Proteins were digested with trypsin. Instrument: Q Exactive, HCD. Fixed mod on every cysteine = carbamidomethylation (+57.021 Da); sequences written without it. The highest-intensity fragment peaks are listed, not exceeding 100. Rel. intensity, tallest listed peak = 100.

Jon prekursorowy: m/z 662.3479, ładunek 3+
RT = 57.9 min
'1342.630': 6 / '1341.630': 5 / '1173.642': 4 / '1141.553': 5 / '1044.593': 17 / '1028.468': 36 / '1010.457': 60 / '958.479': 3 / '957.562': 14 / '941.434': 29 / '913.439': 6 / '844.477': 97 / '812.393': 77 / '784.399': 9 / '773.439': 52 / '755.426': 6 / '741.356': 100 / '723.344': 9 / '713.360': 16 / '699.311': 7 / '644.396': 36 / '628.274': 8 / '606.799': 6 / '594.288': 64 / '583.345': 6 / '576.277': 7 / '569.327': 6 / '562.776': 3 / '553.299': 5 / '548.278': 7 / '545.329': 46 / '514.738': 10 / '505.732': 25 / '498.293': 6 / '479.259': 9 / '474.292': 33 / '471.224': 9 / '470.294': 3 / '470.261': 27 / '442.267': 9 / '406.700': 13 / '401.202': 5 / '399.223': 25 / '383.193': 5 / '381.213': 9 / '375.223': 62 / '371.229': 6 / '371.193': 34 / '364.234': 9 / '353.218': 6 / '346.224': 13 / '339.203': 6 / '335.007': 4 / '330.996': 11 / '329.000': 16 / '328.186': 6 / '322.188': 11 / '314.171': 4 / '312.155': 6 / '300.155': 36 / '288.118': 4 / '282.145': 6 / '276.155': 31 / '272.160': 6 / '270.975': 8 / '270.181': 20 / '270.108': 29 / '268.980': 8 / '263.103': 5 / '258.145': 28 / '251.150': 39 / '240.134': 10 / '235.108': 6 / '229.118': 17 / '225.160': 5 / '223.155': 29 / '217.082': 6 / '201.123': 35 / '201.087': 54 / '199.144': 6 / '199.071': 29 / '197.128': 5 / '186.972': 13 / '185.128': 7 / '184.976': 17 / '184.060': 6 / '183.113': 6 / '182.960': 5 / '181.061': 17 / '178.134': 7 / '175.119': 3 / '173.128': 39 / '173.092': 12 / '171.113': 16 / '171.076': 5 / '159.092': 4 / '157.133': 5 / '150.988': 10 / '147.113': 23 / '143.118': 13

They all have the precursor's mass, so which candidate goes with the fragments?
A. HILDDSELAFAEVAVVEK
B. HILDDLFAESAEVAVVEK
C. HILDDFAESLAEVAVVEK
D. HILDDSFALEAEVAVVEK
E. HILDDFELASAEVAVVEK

C.

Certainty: 99%
Interpreted peaks: y1 147.113 | y2 276.155 | y3 375.223 | y4 474.292 | y5 545.329 | y6 644.396 | y7 773.439 | y8 844.477 | y9 957.562 | y10 1044.593 | y11 1173.642 | b2 251.150 | b3 364.234 | b4 479.259 | b4++ 240.134 | b5 594.288 | b6 741.356 | b7 812.393 | b7++ 406.700 | b8 941.434 | b8++ 471.224 | b9 1028.468 | b9++ 514.738 | b10 1141.553 | b11++ 606.799 | b12 1341.630 | y2-H2O 258.145 | y7-H2O 755.426 | b3-H2O 346.224 | b5-H2O 576.277 | b6-H2O 723.344 | b9-H2O 1010.457 | b9-H2O++ 505.732 | a2 223.155 | a6 713.360 | a7 784.399 | a8 913.439 | internal-VA-CO 143.118 | internal-LA-CO 157.133 | internal-VA 171.113 | internal-AE-CO 173.092 | internal-SL-CO 173.128 | internal-SL-H2O 183.113 | internal-LA 185.128 | internal-ES-H2O 199.071 | internal-VV 199.144 | internal-AE 201.087 | internal-SL 201.123 | internal-ES 217.082 | internal-LD 229.118 | internal-DF-CO 235.108 | internal-DF 263.103 | internal-AES-H2O 270.108 | internal-VAV 270.181 | internal-SLA 272.160 | internal-AEV-H2O 282.145 | internal-AES 288.118 | internal-AEV 300.155 | internal-LAE 314.171 | internal-VVE 328.186 | internal-AEVA 371.193 | internal-EVAV 399.223 | internal-AESL 401.202 | b12 isotope 1342.630